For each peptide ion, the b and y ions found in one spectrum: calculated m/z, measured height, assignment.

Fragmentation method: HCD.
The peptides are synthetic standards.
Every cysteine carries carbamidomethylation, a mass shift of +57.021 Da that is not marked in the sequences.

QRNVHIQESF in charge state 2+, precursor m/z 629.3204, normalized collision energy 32
635.337, 100 b5
318.172, 92 b5 2+
748.421, 72 b6
438.744, 70 b7 2+
503.265, 67 b8 2+
374.714, 43 b6 2+
166.086, 40 y1
498.278, 32 b4
253.118, 31 y2
876.480, 15 b7
399.210, 14 b3
546.781, 12 b9 2+

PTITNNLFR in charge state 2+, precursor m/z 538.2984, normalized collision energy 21
877.489, 100 y7
764.405, 90 y6
199.108, 65 b2
978.537, 50 y8
663.357, 26 y5
312.192, 19 b3
413.239, 13 b4
322.187, 12 y2
175.119, 10 y1
549.314, 9 y4
489.772, 7 y8 2+
439.248, 6 y7 2+
435.271, 6 y3
754.409, 5 b7
901.478, 2 b8
527.282, 1 b5

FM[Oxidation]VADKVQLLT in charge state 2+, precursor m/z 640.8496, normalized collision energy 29
295.111, 100 b2
524.778, 46 b9 2+
986.588, 36 y9
1048.550, 35 b9
468.236, 33 b8 2+
394.180, 32 b3
233.150, 32 y2
935.466, 26 b8
887.520, 25 y8
567.315, 14 y10 2+
580.244, 13 b5
465.217, 11 b4
807.407, 10 b7
816.483, 9 y7
120.066, 8 y1
581.320, 7 b10 2+
708.339, 6 b6
474.292, 4 y4
701.456, 3 y6
346.234, 3 y3
1161.634, 2 b10
1133.623, 2 y10
404.207, 2 b7 2+

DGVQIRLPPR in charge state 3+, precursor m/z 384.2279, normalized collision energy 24
440.280, 100 y7 2+
489.814, 37 y8 2+
518.325, 27 y9 2+
376.250, 20 y6 2+
369.224, 11 y3
319.708, 8 y5 2+
173.056, 6 b2
482.309, 3 y4
272.172, 3 y2
175.119, 3 y1
272.124, 2 b3
185.116, 1 y3 2+
669.368, 1 b6

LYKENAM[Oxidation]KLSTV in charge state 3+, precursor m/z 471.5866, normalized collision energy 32
118.086, 100 y1
568.803, 90 y10 2+
219.134, 76 y2
650.334, 72 y11 2+
547.345, 36 y5
648.335, 34 b5
648.337, 34 b11 2+
1008.503, 29 y9
277.155, 25 b2
694.380, 24 y6
866.408, 23 b7
994.503, 22 b8
534.292, 17 b4
879.460, 15 y8
497.755, 14 b8 2+
765.417, 13 y7
306.166, 13 y3
719.372, 12 b6

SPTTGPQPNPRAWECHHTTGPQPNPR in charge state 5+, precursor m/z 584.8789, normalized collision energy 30
483.267, 100 y4
242.137, 13 y4 2+
272.172, 12 y2
738.336, 10 b20 3+
185.092, 9 b2
444.209, 6 b5
751.356, 5 y19 3+
386.215, 5 y3
286.140, 3 b3
387.187, 2 b4
611.326, 2 y5
669.320, 2 b7
813.373, 2 b22 3+
175.119, 2 y1
845.724, 2 b23 3+
719.329, 2 b19 3+
765.400, 1 y7
685.646, 1 b18 3+
770.687, 1 b21 3+
651.964, 1 b17 3+
845.400, 1 y22 3+
967.496, 1 y9
541.262, 1 b6
840.383, 1 b15 2+
552.781, 1 y10 2+
826.393, 1 y21 3+
680.990, 1 y17 3+
972.456, 1 y16 2+
648.640, 1 y16 3+
760.368, 1 b14 2+
766.373, 1 b8
1027.966, 1 b18 2+
354.693, 1 y6 2+
866.448, 1 y8
719.005, 1 y18 3+

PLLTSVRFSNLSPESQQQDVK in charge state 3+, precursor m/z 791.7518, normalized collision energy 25
1058.511, 100 y9
529.759, 92 y9 2+
1082.056, 90 y19 2+
211.144, 60 b2
1025.514, 60 y18 2+
658.372, 60 b12 2+
1315.737, 34 b12
614.856, 32 b11 2+
558.314, 26 b10 2+
1145.543, 22 y10
324.228, 20 b3
1138.598, 20 y20 2+
246.181, 17 y2
832.416, 14 y7
974.990, 14 y17 2+
931.474, 14 y16 2+
573.275, 14 y10 2+
1228.705, 11 b11
147.113, 10 y1
771.420, 8 b14 2+
617.325, 8 y5
730.355, 6 y13 2+
425.276, 6 b4